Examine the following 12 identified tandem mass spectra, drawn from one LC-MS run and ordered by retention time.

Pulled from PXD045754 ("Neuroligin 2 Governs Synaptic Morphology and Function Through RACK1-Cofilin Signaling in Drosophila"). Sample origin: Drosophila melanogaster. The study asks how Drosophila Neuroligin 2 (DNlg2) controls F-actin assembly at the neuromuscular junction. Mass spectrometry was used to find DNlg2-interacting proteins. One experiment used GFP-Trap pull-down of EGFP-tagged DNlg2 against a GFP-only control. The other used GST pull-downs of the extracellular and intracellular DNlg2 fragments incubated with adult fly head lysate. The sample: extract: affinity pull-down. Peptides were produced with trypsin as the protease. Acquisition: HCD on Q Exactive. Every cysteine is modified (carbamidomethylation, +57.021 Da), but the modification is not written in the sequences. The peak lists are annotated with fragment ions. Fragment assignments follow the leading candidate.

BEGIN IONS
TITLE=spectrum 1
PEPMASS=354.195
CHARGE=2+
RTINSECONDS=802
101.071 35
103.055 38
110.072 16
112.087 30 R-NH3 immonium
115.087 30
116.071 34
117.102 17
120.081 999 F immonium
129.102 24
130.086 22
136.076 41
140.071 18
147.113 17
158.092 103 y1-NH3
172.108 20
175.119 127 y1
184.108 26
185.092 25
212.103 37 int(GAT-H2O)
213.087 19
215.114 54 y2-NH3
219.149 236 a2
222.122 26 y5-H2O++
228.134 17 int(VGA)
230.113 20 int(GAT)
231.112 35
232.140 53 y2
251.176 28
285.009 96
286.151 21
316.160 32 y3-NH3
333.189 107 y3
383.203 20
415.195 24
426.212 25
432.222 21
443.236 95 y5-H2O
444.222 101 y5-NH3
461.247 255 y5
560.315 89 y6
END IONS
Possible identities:
* FVGATGR (prob. 99%)

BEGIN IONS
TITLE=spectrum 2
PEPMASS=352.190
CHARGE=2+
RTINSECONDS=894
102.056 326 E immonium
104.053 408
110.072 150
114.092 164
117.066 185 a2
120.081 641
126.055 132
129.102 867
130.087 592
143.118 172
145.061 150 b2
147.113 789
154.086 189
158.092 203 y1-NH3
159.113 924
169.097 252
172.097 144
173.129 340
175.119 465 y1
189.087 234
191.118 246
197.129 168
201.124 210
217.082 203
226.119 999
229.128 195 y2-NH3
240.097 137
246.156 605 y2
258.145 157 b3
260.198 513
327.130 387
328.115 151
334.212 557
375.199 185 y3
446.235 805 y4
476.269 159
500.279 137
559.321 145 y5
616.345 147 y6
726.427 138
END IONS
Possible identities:
* SGLAEAR (prob. 99%)

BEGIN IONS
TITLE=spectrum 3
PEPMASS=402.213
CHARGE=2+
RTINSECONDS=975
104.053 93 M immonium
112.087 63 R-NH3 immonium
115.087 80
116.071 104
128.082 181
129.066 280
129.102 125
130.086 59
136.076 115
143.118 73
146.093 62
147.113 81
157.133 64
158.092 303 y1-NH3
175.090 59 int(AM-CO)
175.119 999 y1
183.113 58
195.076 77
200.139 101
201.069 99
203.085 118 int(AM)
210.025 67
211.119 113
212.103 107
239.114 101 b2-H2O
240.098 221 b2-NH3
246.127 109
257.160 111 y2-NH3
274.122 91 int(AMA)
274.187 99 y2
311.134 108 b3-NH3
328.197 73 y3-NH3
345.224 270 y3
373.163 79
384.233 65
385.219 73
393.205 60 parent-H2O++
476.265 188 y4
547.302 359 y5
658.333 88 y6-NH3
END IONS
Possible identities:
* QQAMAVR (prob. 99%)

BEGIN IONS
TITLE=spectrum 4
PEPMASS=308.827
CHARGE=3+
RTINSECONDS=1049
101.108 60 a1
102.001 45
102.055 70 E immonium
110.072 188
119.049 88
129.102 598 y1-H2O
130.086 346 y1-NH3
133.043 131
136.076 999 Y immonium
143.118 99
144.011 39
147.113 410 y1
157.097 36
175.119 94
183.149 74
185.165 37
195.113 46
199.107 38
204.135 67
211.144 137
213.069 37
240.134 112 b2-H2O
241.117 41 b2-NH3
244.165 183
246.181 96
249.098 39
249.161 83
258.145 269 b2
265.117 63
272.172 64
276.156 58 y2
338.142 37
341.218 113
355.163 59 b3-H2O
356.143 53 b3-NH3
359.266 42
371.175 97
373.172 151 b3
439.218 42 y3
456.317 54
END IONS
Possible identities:
* KEDLYEK (prob. 99%)

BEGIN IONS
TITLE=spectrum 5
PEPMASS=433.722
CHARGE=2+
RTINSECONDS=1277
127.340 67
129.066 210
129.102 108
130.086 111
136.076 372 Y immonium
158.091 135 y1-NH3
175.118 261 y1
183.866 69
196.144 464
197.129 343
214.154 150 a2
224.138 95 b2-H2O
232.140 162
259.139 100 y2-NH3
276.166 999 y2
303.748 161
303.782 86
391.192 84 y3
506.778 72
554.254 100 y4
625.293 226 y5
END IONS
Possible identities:
* QIAYDTR (prob. 99%)

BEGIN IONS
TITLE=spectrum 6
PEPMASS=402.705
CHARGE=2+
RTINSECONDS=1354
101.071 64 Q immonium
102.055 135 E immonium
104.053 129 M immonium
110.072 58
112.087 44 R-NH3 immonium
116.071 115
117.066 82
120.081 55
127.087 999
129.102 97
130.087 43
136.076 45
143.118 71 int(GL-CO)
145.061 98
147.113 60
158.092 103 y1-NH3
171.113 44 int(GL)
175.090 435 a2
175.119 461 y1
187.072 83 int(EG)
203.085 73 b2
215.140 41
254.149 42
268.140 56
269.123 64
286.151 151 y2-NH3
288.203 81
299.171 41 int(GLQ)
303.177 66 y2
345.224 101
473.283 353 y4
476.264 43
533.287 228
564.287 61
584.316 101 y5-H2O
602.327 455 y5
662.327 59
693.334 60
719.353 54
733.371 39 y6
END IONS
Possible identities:
* AMEGLQR (prob. 99%)
Another precursor seems to contribute: SGEGMGIR [z=2] - b2 145.06, y2 288.20, y3 345.22, y4 476.26, y5 533.29, y6 662.33, y7 719.35

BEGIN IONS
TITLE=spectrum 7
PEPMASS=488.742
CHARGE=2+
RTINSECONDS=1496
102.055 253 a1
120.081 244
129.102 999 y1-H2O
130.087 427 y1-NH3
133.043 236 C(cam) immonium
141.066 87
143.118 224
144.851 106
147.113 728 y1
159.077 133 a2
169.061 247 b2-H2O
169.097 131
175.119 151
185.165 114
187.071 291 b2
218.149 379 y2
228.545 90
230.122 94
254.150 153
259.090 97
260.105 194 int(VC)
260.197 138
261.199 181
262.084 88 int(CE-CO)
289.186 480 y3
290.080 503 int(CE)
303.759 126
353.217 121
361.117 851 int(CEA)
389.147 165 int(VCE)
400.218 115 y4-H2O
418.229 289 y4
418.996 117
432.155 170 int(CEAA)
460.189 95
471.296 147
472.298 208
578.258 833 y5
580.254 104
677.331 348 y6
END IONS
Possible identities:
* EGLVCEAAK (prob. 99%)

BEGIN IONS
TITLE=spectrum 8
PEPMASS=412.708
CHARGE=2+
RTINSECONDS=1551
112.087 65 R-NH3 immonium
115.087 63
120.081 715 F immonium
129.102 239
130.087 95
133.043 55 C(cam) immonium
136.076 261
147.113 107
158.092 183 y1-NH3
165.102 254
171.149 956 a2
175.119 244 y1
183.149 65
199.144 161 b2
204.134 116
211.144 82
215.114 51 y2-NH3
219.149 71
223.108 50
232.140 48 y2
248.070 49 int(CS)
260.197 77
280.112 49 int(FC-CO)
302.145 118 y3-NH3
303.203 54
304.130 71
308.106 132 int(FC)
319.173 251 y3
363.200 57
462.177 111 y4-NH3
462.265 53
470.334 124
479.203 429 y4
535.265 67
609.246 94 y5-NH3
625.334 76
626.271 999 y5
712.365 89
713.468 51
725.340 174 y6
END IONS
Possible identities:
* VVFCSGR (prob. 99%)

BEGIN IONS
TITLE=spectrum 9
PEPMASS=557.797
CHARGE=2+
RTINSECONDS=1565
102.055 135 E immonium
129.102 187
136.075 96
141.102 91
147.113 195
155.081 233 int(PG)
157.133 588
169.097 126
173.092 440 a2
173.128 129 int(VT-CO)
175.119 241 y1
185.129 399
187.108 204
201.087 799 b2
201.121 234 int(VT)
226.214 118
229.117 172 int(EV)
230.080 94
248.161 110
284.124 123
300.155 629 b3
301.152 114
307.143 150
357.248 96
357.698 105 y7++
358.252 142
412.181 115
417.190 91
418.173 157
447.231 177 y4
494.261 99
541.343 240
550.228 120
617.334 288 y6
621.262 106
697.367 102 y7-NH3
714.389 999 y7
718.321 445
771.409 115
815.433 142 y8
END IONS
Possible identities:
* AEVTPGLSANR (prob. 99%)

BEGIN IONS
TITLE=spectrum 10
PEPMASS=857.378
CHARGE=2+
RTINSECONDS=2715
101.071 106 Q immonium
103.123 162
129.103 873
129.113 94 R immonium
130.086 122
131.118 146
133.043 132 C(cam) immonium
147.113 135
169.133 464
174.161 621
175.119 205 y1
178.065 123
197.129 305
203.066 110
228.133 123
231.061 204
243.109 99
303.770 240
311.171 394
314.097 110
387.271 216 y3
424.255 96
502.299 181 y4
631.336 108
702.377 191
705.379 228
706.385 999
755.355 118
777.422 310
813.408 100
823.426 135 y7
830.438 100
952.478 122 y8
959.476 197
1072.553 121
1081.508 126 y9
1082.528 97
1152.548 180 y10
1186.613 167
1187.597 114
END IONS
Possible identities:
* LCCQAEESYADVLR (prob. 90%)
Another precursor seems to contribute: DDTPVNLEQAENQLK [z=2] - y1 147.11, b2 231.06, y5 631.34, y6 702.38, b7 755.36, y7 830.44, y8 959.48

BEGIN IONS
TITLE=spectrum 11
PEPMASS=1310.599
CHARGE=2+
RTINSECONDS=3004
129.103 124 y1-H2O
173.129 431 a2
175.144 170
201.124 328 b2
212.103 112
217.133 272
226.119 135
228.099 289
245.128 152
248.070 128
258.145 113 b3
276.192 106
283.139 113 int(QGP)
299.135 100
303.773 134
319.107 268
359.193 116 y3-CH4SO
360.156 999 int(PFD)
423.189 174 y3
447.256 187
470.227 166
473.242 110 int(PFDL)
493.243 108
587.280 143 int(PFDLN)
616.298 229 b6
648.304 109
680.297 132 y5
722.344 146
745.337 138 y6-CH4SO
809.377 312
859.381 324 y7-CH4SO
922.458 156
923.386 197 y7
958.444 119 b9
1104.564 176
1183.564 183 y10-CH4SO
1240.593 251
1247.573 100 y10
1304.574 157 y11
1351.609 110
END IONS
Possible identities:
* TVGNPFDLNTEQGPQVNEEQM[+15.9949]EK (prob. 90%)

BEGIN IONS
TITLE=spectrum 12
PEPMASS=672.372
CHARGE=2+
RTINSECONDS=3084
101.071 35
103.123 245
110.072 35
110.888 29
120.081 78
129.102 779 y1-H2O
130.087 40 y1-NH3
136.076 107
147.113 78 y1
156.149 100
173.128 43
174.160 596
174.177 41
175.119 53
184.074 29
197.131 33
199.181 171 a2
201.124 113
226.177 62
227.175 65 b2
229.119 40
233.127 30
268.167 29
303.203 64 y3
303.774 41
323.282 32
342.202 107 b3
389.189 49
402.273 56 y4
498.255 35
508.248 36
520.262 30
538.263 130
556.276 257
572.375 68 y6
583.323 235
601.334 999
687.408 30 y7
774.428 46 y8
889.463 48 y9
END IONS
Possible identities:
* LLDIDSDGIVGVK (prob. 99%)